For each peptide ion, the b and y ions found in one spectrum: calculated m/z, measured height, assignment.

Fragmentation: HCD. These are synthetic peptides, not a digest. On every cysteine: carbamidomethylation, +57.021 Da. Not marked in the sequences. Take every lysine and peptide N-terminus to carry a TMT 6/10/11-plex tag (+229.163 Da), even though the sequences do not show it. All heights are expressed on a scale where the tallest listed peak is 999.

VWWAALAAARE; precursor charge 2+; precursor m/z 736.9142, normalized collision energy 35
-----
148.060 / 10 "y_1"
304.162 / 50 "y_2"
329.239 / 999 "b_1"
375.199 / 40 "y_3"
446.236 / 50 "y_4"
515.318 / 380 "b_2"
517.273 / 90 "y_5"
630.357 / 80 "y_6"
663.388 / 100 "b_10++"
701.394 / 310 "y_7"
772.431 / 460 "y_8"
843.471 / 300 "b_5"
956.556 / 100 "b_6"
958.510 / 260 "y_9"
1027.593 / 80 "b_7"
1098.630 / 30 "b_8"
1144.590 / 450 "y_10"
1169.667 / 20 "b_9"
-----

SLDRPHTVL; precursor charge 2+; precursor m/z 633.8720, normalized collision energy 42
-----
132.102 / 40 "y_1"
231.170 / 110 "y_2"
317.202 / 410 "b_1"
351.211 / 100 "b_4++"
430.286 / 310 "b_2"
468.267 / 220 "b_6++"
469.277 / 70 "y_4"
518.790 / 130 "b_7++"
545.313 / 999 "b_3"
566.330 / 170 "y_5"
568.325 / 160 "b_8++"
701.414 / 80 "b_4"
722.431 / 420 "y_6"
837.458 / 110 "y_7"
950.542 / 90 "y_8"
-----

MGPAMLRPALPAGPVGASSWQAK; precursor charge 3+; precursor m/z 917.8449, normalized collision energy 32
-----
361.211 / 555 "b_1"
376.276 / 999 "y_1"
418.232 / 296 "b_2"
447.313 / 555 "y_2"
493.777 / 296 "b_7++"
575.371 / 407 "y_3"
577.822 / 74 "b_9++"
586.322 / 148 "b_4"
630.351 / 111 "y_10++"
634.364 / 222 "b_10++"
682.891 / 111 "b_11++"
717.363 / 222 "b_5"
742.907 / 259 "y_13++"
746.920 / 296 "b_13++"
761.451 / 296 "y_4"
795.447 / 148 "b_14++"
799.449 / 74 "y_14++"
830.447 / 111 "b_6"
844.981 / 407 "b_15++"
848.483 / 296 "y_5"
873.491 / 296 "b_16++"
909.010 / 444 "b_17++"
935.515 / 296 "y_6"
952.526 / 259 "b_18++"
961.544 / 148 "y_17++"
996.042 / 222 "b_19++"
1006.552 / 111 "y_7"
1063.573 / 407 "y_8"
1083.600 / 148 "b_8"
1153.111 / 259 "b_21++"
1154.638 / 222 "b_9"
1162.642 / 148 "y_9"
1167.651 / 296 "y_21++"
1188.630 / 185 "b_22++"
1196.162 / 518 "y_22++"
1259.695 / 148 "y_10"
1267.722 / 222 "b_10"
1316.716 / 111 "y_11"
1484.806 / 185 "y_13"
-----

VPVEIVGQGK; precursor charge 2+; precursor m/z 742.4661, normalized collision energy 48
-----
329.239 / 999 "b_1"
376.276 / 210 "y_1"
426.291 / 80 "b_2"
433.297 / 480 "y_2"
525.360 / 80 "b_3"
561.356 / 90 "y_3"
618.377 / 450 "y_4"
654.402 / 260 "b_4"
717.446 / 290 "y_5"
767.486 / 70 "b_5"
830.530 / 70 "y_6"
959.572 / 60 "y_7"
-----

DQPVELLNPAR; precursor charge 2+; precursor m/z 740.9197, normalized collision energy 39
-----
175.119 / 509 "y_1"
343.209 / 283 "y_3"
345.197 / 999 "b_1"
457.252 / 113 "y_4"
473.256 / 659 "b_2"
669.377 / 170 "b_4"
683.420 / 245 "y_6"
798.419 / 452 "b_5"
812.462 / 94 "y_7"
911.504 / 339 "b_6"
1008.584 / 490 "y_9"
1024.588 / 170 "b_7"
1136.642 / 320 "y_10"
1138.631 / 189 "b_8"
-----

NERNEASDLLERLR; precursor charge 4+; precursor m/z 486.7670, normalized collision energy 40
-----
175.119 / 220 "y_1"
222.656 / 120 "y_3++"
287.177 / 20 "y_4++"
288.203 / 80 "y_2"
315.182 / 100 "b_3++"
343.719 / 40 "y_5++"
344.213 / 100 "b_1"
358.208 / 30 "y_9+++"
372.204 / 30 "b_4++"
400.261 / 579 "y_6++"
436.725 / 120 "b_5++"
444.304 / 20 "y_3"
457.775 / 30 "y_7++"
472.243 / 70 "b_6++"
473.256 / 100 "b_2"
491.271 / 50 "y_12+++"
501.291 / 120 "y_8++"
515.759 / 70 "b_7++"
536.809 / 110 "y_9++"
552.955 / 40 "b_12+++"
573.273 / 999 "b_8++"
601.330 / 50 "y_10++"
629.815 / 110 "b_9++"
658.352 / 60 "y_11++"
686.357 / 10 "b_10++"
686.431 / 10 "y_5"
750.878 / 20 "b_11++"
1145.538 / 10 "b_8"
-----

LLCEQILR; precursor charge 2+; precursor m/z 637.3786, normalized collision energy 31
-----
175.119 / 999 "y_1"
288.203 / 90 "y_2"
343.254 / 649 "b_1"
401.287 / 60 "y_3"
456.338 / 390 "b_2"
529.346 / 470 "y_4"
616.369 / 380 "b_3"
658.388 / 110 "y_5"
745.412 / 519 "b_4"
818.419 / 420 "y_6"
873.470 / 989 "b_5"
931.503 / 799 "y_7"
986.554 / 749 "b_6"
1099.638 / 529 "b_7"
-----

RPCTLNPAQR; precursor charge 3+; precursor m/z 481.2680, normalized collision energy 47
-----
175.119 / 889 "y_1"
193.639 / 70 "b_1++"
236.137 / 80 "y_4++"
242.166 / 70 "b_2++"
303.178 / 190 "y_2"
372.705 / 180 "b_4++"
374.215 / 200 "y_3"
386.271 / 100 "b_1"
429.247 / 250 "b_5++"
471.267 / 669 "y_4"
483.324 / 210 "b_2"
486.268 / 999 "b_6++"
534.795 / 60 "b_7++"
585.310 / 250 "y_5"
698.394 / 90 "y_6"
799.442 / 50 "y_7"
857.486 / 60 "b_5"
959.473 / 70 "y_8"
971.529 / 90 "b_6"
1056.526 / 90 "y_9"
-----

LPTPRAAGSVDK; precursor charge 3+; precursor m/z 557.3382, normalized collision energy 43
-----
343.254 / 999 "b_1"
376.276 / 839 "y_1"
397.758 / 150 "b_5++"
440.307 / 60 "b_2"
491.303 / 380 "y_2"
540.822 / 30 "b_9++"
541.355 / 509 "b_3"
565.330 / 120 "y_9++"
590.371 / 140 "y_3"
615.854 / 20 "y_10++"
647.869 / 210 "b_11++"
664.380 / 509 "y_11++"
677.403 / 120 "y_4"
734.425 / 300 "y_5"
805.462 / 150 "y_6"
876.499 / 180 "y_7"
-----